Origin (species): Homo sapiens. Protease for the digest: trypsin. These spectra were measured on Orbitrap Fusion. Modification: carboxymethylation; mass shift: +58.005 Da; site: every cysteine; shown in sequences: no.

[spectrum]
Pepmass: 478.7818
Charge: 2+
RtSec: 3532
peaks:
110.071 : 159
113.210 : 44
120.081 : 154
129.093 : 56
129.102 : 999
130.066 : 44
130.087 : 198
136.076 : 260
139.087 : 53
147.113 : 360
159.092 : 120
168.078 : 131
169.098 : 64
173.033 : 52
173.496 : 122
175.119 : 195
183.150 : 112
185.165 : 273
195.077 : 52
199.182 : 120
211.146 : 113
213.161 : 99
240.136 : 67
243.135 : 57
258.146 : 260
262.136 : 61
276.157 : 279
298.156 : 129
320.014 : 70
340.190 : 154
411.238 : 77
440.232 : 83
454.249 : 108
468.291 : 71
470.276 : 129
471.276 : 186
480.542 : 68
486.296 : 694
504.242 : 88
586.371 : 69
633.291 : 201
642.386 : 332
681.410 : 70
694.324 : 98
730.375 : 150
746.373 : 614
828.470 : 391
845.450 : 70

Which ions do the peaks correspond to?
ion	m/z
y1+ +K	147.113
y2+ +E	276.157
y4+ +PI	486.296
y6+ +GV	642.386
y7+ +W	828.470
b4+	471.276
b6+ +PI	681.410
y1-H2O+	129.102
y1-NH3+	130.087
y2-H2O+	258.146
y4-H2O+	468.291
b2-NH3+	298.156
b4-NH3+	454.249
prec-NH3++	470.276
internal-PIE	340.190
internal-WGVP	440.232
Imm-W	159.092

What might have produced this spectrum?
KWGVPIEK 99%

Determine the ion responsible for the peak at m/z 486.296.
The signal at m/z 486.296 is annotated y4+: the last 4 residues (PIEK), charge 1+.

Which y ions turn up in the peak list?
y1, y2, y4, y6 and y7.